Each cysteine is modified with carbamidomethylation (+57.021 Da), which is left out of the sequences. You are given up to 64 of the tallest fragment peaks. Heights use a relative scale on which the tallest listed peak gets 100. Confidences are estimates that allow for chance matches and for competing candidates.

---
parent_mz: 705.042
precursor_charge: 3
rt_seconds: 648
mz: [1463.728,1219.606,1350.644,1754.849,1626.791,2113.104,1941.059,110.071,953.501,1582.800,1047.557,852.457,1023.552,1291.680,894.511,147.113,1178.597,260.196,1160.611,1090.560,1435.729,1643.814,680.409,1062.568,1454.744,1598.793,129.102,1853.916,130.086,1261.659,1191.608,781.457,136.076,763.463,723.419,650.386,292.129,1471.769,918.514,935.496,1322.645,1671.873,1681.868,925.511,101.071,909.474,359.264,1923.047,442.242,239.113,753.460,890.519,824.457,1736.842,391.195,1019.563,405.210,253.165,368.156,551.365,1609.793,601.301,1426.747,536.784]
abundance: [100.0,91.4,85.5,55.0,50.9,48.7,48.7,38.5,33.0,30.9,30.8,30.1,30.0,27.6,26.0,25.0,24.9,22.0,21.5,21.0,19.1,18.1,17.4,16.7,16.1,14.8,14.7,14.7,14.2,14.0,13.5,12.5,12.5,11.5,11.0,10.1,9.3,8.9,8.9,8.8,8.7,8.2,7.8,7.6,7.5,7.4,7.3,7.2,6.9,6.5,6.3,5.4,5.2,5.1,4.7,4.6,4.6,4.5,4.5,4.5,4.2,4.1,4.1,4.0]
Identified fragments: 147.113 = y1 +K, 260.196 = y2 +I, 359.264 = y3 +V, 650.386 = y5 +YQ, 763.463 = y6 +L, 894.511 = y7 +M, 1023.552 = y8 +E, 1160.611 = y9 +H, 1261.659 = y10 +T, 1671.873 = y14, 1941.059 = y16 +IR, 442.242 = b4, 723.419 = b7 +PAI, 852.457 = b8 +E, 953.501 = b9 +T, 1090.560 = b10 +H, 1219.606 = b11 +E, 1350.644 = b12 +M, 1463.728 = b13 +L, 1626.791 = b14 +Y, 1754.849 = b15 +Q, 1853.916 = b16 +V, 129.102 = y1-H2O, 130.086 = y1-NH3, 1923.047 = y16-H2O, 935.496 = b9-H2O, 536.784 = b10-H2O²⁺, 601.301 = b11-H2O²⁺, 1736.842 = b15-H2O, 824.457 = a8, 925.511 = a9, 1062.568 = a10, 1191.608 = a11, 1322.645 = a12, 1435.729 = a13, 1598.793 = a14, 2113.104 = prec, 239.113 = internal TH, 292.129 = internal YQ, 368.156 = internal ETH, 391.195 = internal YQV, 405.210 = internal LYQ, 101.071 = immonium Q, 110.071 = immonium H, 136.076 = immonium Y
Ranking:
- GDIRPAIETHEMLYQVIK	99%
Mods: none
Chemical formula: C94H153N25O28S
Matched intensity: 80%
Observed mass: 2112.104 Da
Order not fixed by the main ion series: G1-D2, I3-R4, P5-I7

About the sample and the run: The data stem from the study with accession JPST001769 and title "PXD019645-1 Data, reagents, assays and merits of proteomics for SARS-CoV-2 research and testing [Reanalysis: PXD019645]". Enzyme: trypsin. MS/MS acquired on Orbitrap Fusion Lumos.